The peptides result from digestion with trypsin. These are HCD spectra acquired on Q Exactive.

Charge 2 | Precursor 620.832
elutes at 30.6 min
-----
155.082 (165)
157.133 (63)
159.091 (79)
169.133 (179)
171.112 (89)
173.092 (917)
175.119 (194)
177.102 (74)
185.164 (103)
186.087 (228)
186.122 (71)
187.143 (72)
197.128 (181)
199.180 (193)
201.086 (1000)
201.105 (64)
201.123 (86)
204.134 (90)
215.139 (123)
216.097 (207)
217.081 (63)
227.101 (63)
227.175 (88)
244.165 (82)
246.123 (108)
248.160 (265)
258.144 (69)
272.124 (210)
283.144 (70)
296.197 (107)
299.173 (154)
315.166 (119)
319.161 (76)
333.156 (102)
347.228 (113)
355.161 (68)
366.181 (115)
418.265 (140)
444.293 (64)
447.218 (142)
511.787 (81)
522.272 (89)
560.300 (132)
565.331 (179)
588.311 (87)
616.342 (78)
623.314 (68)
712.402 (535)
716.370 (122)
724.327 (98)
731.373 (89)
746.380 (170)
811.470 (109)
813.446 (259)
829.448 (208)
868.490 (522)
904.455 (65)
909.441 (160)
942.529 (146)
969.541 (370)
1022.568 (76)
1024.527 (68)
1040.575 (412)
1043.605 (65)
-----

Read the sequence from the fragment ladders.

The neutral mass of the precursor (m/z 620.832, 2+) is 1239.649 Da.

y ions, from the C-terminus, starting at water plus a proton (19.018):
y2 248.160: +229.142 = a gap that may be K + T (this step gives no order)
y3 347.228: +99.068 = V
y4 418.265: +71.037 = A
y5 565.331: +147.066 = F
y6 712.402: +147.071 = F
y7 811.470: +99.068 = V
y8 868.490: +57.020 = G
y9 969.541: +101.051 = T
y10 1040.575: +71.034 = A
Final y -> MH+: 200.08 = a gap that may be A + E (this step gives no order)

From the N-terminus, the b series, with one proton (1.007) as its origin:
b2 201.086: +200.079 = a gap that may be A + E (this step gives no order)
b3 272.124: +71.038 = A

Putting the steps together: {200.079}ATGVFFAV{229.142}. This is not a full sequence.

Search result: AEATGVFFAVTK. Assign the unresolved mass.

200.079: AE, 200.080 by calculation
229.142: TK, 229.143 by calculation
The peptide's calculated mass is 1239.650 Da.

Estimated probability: 99%
Identified fragments: 201.086 (b2), 173.092 (a2), 712.402 (y6), 868.490 (y8), 1040.575 (y10), 969.541 (y9), 248.160 (y2), 272.124 (b3), 565.331 (y5), 418.265 (y4), 366.181 (int. FFA), 347.228 (y3), 811.470 (y7), 171.112 (int. AV), 201.123 (int. VT), 511.787 (y10-18^2+), 1022.568 (y10-18), 258.144 (int. TGV), 355.161 (b4-18)
Looks chimeric with: FGQYWIQDGK [z=2] - 204.134 (y2), 319.161 (y3), 333.156 (b3), 447.218 (y4), 560.300 (y5), 746.380 (y6), 909.441 (y7)